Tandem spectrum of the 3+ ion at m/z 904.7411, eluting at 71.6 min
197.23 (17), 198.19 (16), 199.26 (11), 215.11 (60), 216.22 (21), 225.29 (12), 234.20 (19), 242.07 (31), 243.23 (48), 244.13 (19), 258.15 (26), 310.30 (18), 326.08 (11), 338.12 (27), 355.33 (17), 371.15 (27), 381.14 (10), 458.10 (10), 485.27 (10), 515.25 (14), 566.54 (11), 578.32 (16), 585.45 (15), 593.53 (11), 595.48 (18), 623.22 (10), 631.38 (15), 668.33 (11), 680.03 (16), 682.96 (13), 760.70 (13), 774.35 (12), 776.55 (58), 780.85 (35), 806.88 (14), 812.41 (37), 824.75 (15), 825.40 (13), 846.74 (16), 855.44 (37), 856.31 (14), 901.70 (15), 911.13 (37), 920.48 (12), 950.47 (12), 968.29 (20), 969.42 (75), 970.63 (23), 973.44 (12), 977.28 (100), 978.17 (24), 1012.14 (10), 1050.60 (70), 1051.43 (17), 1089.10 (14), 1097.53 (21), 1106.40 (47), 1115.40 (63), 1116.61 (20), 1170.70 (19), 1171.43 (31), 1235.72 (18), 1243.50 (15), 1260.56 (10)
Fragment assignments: 234.20 (y2 +SK); 381.14 (y3 +F); 585.45 (y5 +GF); 969.42 (y9); 485.27 (y9^2); 1106.40 (y10 +H); 776.55 (y14^2); 855.44 (y16^2 +SA); 977.28 (y18^2 +DQ); 1050.60 (y19^2 +F); 1115.40 (y20^2 +E); 1235.72 (y22^2 +LQ); 243.23 (b2 +EL); 338.12 (b3-18); 215.11 (a2)
Sequence: ELLQEFDQSASDENHPESAGFFSK
Conf.: very strong, 99%
Modifications: none | Elemental formula: C118H170N30O44 | Monoisotopic mass: 2711.1987 Da | Intensity explained: 44% | Cleavages seen: 11 of 23 | Protein: Chaperone protein DnaJ (dnaJ, A9W6R8) | Position in protein: 350-373 | Stretches of unproven order: E1-L2, L3-Q4, D7-Q8, S9-A10, S11-N14, P16-A19, G20-F21, S23-K24

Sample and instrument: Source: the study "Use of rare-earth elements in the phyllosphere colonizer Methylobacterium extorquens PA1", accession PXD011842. This sample is of Methylorubrum extorquens PA1 origin. Cleaved with trypsin. Run on Orbitrap Fusion, fragmented with HCD. MS2 resolution: low (0.5 m/z tolerance).